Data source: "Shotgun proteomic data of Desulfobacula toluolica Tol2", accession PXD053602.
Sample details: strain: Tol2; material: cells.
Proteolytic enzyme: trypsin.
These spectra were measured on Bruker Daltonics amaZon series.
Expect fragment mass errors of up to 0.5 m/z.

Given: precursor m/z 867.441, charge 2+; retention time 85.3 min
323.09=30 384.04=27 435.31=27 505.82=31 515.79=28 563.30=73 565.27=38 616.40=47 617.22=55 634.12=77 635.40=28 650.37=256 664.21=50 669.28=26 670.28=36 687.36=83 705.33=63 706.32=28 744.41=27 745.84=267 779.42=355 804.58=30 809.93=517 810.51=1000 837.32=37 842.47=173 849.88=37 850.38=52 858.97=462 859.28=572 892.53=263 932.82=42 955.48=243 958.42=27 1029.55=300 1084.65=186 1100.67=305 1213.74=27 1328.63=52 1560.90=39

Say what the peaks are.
{"y3 +IFR": 435.31, "y5 +GA": 563.30, "y6 +S": 650.37, "y7 +E": 779.42, "y8 +I": 892.53, "y9 +H": 1029.55, "y10 +A": 1100.67, "y11 +I": 1213.74, "y13^2 +YN": 745.84, "y14^2 +K": 809.93, "b6": 705.33, "b7 +H": 842.47, "b8 +I": 955.48, "b9 +E": 1084.65, "b5-H2O": 616.40, "b5-NH3": 617.22, "b6-H2O": 687.36, "prec-NH3^2": 859.28, "b6 13C": 706.32}

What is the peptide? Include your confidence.
DKYNIAHIESGAIFR, probability 0.99

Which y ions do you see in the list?
y3, y5, y6, y7, y8, y9, y10, y11, y13 and y14.

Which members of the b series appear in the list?
b6, b7, b8 and b9.

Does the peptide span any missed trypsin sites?
1; cleavage was missed after K2.

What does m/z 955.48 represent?
m/z 955.48, ion b8, the first 8 residues (DKYNIAHI), charge 1+.